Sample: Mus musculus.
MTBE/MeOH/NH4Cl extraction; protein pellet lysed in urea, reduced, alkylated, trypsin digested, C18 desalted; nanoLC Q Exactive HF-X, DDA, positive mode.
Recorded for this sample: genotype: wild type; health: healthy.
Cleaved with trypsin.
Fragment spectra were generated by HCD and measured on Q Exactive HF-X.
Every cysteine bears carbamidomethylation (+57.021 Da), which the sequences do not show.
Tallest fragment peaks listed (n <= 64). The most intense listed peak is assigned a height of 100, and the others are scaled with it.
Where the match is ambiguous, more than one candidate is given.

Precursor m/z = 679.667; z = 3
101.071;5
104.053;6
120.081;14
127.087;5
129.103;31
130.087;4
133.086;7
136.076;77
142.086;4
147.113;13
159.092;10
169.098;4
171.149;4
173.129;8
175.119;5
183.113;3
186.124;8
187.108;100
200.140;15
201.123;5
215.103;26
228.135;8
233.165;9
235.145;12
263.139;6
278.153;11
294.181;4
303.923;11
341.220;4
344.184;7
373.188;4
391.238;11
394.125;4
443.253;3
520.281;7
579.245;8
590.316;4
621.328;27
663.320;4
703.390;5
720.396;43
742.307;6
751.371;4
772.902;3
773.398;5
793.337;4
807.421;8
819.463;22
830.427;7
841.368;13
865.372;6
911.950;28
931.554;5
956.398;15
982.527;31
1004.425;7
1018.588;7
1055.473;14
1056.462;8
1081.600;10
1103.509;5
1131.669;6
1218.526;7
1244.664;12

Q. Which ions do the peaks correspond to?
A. 147.113 y1, 278.153 y2, 391.238 y3, 520.281 y4, 621.328 y5, 720.396 y6, 819.463 y7, 982.527 y8, 1081.600 y9, 1244.664 y10, 772.902 y13^2, 830.427 y14^2, 911.950 y15^2, 215.103 b2, 793.337 b7, 956.398 b8, 1055.473 b9, 1218.526 b10, 129.103 y1-H2O, 130.087 y1-NH3, 187.108 a2, 173.129 int. VT-CO, 183.113 int. VT-H2O, 186.124 int. GK, 201.123 int. VT, 235.145 int. VY-CO, 263.139 int. VY, 344.184 int. TEL, 394.125 int. YDD, 443.253 int. VTEL, 104.053 imm. M, 136.076 imm. Y, 773.398 y13^2 M+1

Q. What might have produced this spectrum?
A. DVYDDGKYVYVVTELMK
Estimated probability: 99%
Not ruled out: none

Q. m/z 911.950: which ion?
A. The ion at m/z 911.950 is y15^2, corresponding to the last 15 residues (YDDGKYVYVVTELMK), charge 2+.

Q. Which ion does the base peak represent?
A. Peak at m/z 187.108, assigned a2: the first 2 residues (DV), charge 1+, minus CO.

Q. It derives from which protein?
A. Ribosomal protein S6 kinase alpha-3 (Rps6ka3, P18654), residues 481 to 497.